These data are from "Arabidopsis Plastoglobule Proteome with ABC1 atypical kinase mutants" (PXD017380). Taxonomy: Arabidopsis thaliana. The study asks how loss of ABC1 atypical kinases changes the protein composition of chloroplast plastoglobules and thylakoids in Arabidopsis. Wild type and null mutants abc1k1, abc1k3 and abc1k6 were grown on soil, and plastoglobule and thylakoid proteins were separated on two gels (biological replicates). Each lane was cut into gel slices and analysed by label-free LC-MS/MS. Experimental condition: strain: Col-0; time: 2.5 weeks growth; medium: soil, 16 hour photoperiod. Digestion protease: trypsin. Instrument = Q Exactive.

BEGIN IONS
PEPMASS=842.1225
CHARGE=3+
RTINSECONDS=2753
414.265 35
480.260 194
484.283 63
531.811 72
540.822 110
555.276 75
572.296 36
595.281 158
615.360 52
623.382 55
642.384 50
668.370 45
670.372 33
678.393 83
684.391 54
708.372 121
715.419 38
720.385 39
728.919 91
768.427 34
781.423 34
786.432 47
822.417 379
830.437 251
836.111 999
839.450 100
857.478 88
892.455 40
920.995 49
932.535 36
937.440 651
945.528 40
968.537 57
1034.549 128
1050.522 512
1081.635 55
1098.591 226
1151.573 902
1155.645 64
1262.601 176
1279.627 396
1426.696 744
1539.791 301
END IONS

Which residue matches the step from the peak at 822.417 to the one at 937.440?
Observed difference: 115.023. Matching residue: aspartate (D). Residue mass: 115.027.

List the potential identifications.
QSLKDLTAKLFQTIDNLDYAAR [99%]

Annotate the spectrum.
480.260 y4, 595.281 y5, 708.372 y6, 822.417 y7, 937.440 y8, 1050.522 y9, 1151.573 y10, 1279.627 y11, 1426.696 y12, 1539.791 y13, 1034.549 y18^2, 1098.591 y19^2, 572.296 b5, 786.432 b7, 857.478 b8, 1262.601 y11-NH3, 555.276 b5-NH3, 668.370 b6-NH3, 768.427 b7-H2O, 839.450 b8-H2O, 968.537 b9-NH3, 484.283 b9-H2O^2, 1081.635 b10-NH3, 540.822 b10-H2O^2, 678.393 b12-H2O^2, 728.919 b13-H2O^2, 836.111 precursor-H2O^3